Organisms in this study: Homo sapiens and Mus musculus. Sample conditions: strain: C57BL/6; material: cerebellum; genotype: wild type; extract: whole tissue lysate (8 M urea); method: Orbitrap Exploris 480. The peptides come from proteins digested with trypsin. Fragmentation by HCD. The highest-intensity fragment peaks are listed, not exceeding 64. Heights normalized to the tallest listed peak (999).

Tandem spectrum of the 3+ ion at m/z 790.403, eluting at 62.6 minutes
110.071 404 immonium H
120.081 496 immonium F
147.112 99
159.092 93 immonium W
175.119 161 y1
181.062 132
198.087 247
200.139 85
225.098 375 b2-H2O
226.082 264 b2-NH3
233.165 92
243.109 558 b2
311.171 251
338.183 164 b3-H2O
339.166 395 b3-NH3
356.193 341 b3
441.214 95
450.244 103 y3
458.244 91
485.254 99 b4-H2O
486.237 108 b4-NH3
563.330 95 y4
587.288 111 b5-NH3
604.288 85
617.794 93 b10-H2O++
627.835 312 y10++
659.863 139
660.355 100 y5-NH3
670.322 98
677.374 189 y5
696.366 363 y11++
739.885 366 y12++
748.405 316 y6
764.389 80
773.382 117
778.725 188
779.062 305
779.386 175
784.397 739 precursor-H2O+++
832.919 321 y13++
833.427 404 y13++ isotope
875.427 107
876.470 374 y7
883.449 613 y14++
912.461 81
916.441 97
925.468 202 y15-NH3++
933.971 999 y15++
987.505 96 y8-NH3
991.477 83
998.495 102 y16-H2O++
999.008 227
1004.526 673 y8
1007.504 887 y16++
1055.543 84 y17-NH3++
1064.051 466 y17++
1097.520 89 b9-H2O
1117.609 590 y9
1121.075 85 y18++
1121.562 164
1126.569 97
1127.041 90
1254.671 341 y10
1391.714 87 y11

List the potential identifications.
QNLFTTWSHHLQQANIQFR
Assignment confidence: 99%

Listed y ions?
y1, y3, y4, y5, y6, y7, y8, y9, y10, y11, y12, y13, y14, y15, y16, y17 and y18.